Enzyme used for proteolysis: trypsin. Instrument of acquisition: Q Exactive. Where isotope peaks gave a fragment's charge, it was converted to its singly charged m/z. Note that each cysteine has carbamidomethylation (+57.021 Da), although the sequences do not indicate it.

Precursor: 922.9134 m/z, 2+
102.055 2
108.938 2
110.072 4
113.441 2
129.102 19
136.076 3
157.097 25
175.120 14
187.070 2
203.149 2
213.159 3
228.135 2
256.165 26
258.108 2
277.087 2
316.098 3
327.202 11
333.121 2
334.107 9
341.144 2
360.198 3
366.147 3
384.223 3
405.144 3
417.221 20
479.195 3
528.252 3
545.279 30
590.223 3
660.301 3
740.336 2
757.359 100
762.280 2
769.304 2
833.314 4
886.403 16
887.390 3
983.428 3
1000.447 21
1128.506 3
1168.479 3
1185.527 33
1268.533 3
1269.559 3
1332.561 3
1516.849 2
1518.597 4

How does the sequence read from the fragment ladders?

With a charge of 2+, the precursor at m/z 922.9134 amounts to 1843.812 Da as a neutral molecule.

y-ion series, C-terminus onward, starting at 19.018 (water plus a proton):
y1 175.120: +156.102 = R
y3 360.198: +185.078 = a gap that may be A + N, or G + Q (this step gives no order)
y4 417.221: +57.023 = G
y5 545.279: +128.058 = Q
y7 757.359: +212.080 = a gap that may be D + P (this step gives no order)
y8 886.403: +129.044 = E
y9 1000.447: +114.044 = N
y10 1128.506: +128.059 = Q
y12 1332.561: +204.055 = a gap that may be G + M(+15.99) (this step gives no order)
The last y ion falls 512.26 short of MH+, which corresponds to unidentified residues

b ladder (N-terminus first), start = proton (1.007):
b ion 157.097: +156.090 = a gap that may be R, or G + V (this step gives no order)
b ion 256.165: +99.068 = V
b ion 327.202: +71.037 = A
b ion 384.223: +57.021 = G
b ion 660.301: +276.078 = a gap that may be E + M(+15.99) (this step gives no order)
b ion 1185.527: +525.226 = unidentified residues

The complement of y 1332.561 lies 129.04 from b 384.223: E
The complement of y 1332.561 lies 147.04 from b 660.301: M(+15.99)
The complement of y 1128.506 lies 57.02 from b 660.301: G
The complement of y 757.359 lies 97.06 from b 1185.527: P
The complement of y 545.279 lies 115.02 from b 1185.527: D

Reading, N- to C-terminus: {156.090}VAGEM(+15.99)GQNEPDQG{185.078}R (unresolved stretches are given as masses).

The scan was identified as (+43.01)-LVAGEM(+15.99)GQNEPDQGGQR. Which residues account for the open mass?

The gap of 156.090 is (+43.01)-L, calculated 156.090.
The gap of 185.078 is GQ, calculated 185.080.
Peptide mass: 1843.812 Da (calculated).

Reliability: 0.85
Matched peaks: 757.359 is y7 | 1185.527 is b11 | 545.279 is y5 | 256.165 is b2 | 157.097 is b1 | 1000.447 is y9 | 417.221 is y4 | 129.102 is a1 | 886.403 is y8 | 175.120 is y1 | 327.202 is b3 | 334.107 is int(GEM(+15.99)) | 405.144 is int(AGEM(+15.99)) | 1332.561 is y12 | 384.223 is b4 | 660.301 is b6 | 316.098 is int(GEM(+15.99)-H2O) | 360.198 is y3 | 1128.506 is y10 | 983.428 is y9-NH3 | 528.252 is y5-NH3 | 258.108 is int(AGE) | 740.336 is y7-NH3 | 102.055 is Imm-E | 333.121 is int(M(+15.99)GQ) | 341.144 is int(NEP) | 228.135 is int(VAG) | 277.087 is int(EM(+15.99)) | 187.070 is int(GE)